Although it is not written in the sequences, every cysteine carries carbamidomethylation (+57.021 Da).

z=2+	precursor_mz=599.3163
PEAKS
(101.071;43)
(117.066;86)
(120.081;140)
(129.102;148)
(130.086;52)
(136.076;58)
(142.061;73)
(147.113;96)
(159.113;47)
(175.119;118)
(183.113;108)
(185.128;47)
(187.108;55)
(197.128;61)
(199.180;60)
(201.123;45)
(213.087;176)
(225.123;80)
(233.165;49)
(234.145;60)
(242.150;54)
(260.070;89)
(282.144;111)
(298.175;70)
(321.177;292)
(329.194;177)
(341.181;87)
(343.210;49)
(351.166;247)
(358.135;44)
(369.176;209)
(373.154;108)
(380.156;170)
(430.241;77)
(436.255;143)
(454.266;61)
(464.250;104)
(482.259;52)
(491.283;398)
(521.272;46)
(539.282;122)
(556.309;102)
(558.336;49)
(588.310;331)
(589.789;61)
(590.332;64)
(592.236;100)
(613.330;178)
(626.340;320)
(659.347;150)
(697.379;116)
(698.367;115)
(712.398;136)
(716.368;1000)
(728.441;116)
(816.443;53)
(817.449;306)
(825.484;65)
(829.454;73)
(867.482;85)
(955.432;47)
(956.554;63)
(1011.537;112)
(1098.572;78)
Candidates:
1. [Gln->pyro-Glu]-QLGSIGAGTTPGR - almost certain, 99%
Mods: cyclisation to pyroglutamate on the N-terminus
Precursor mass error: +2.6 ppm
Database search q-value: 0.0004
Matched peaks: Imm-Q = 101.071, y(1) = 175.119, internal SI-H2O = 183.113, a(2) = 197.128, internal SI = 201.123, b(2) = 225.123, internal IGA = 242.150, b(3) = 282.144, y(3) = 329.194, a(4) = 341.181, b(4)-H2O = 351.166, b(4) = 369.176, y(4) = 430.241, a(5) = 454.266, b(5)-H2O = 464.250, b(5) = 482.259, b(6)-H2O = 521.272, b(6) = 539.282, y(6) = 588.310, y(7) = 659.347, y(8) = 716.368, y(9) = 829.454

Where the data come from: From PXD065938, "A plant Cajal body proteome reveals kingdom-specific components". This sample is of Nicotiana benthamiana origin. Recorded for this sample: material: leaf nuclear fractions and isolated Cajal bodies; extract: fluorescence-activated sorted nuclei and particles, crosslink reversed; method: label-free, Orbitrap Exploris 480, top20 HCD; pooled peak list. Peptides were produced with trypsin as the protease. Note that fragments of known charge are reported as if singly charged.